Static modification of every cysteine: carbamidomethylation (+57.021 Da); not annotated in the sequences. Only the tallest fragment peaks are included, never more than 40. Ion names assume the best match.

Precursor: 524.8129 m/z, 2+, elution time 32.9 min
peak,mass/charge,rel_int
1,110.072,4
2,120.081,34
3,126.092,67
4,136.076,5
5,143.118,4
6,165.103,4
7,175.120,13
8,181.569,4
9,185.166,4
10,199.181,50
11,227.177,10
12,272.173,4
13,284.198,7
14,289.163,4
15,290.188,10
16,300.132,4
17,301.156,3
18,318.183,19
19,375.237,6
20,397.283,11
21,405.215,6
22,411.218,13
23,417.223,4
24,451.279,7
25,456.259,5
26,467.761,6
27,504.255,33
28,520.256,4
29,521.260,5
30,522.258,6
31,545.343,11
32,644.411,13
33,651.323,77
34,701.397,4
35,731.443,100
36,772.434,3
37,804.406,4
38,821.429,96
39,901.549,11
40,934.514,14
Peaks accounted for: y1 +R 175.120, y3 +TV 375.237, y4 +K(+42.01) 545.343, y5 +V 644.411, y6 +S 731.443, y7 +K(+42.01) 901.549, y7++ 451.279, b2 +FK(+42.01) 318.183, b3 +S 405.215, b2-NH3 301.156, a2 290.188, F immonium 120.081, K(ac)-NH3 immonium 126.092, K(ac) immonium 143.118
Possible peptides:
#1 FK(+42.01)SVK(+42.01)TVR - very likely, 90%
PTMs: acetylation on K2 and acetylation on K5; Monoisotopic mass: 1047.6077 Da; Bonds covered: 6 of 7; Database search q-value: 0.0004; Source protein: Negative growth regulatory protein NGR1 (NGR1, P32831); Organism: Saccharomyces cerevisiae; Neutral mass: 1047.611 Da

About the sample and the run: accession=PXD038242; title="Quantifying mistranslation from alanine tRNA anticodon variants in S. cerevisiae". Sample: Saccharomyces cerevisiae. Experimental condition: material: cells; medium: medium lacking leucine and uracil. The sample was digested using trypsin. Fragmentation by HCD; spectra measured on Orbitrap Eclipse.